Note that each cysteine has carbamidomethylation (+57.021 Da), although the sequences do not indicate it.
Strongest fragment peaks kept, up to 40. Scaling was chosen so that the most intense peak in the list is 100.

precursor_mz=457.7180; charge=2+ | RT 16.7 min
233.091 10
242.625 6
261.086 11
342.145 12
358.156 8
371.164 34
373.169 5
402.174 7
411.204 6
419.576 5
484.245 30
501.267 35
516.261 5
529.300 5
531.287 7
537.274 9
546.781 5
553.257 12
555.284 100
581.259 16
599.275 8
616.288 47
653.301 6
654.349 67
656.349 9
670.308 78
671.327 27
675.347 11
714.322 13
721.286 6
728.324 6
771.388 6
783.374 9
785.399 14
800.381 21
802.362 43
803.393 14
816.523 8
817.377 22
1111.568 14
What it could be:
1. EMVALSGAH (confident, 99%)
Explained intensity: 49%
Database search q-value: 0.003
From protein: Peroxidase (PDIGIT_LOCUS11317, A0A9W4ULI4)
Stretches of unproven order: S6-H9
Interpreted peaks: y4 = 371.164, y5 = 484.245, y5++ = 242.625, y6 = 555.284, y7 = 654.349, y8 = 785.399, b2 = 261.086, y6-H2O = 537.274, b3-H2O = 342.145, b7-H2O = 670.308, a2 = 233.091

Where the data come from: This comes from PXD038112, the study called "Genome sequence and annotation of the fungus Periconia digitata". Species: Periconia digitata. The sample: strain: Y3 (CNCM I-4278); material: mycelium. The peptides result from digestion with trypsin. Data were collected on timsTOF Pro.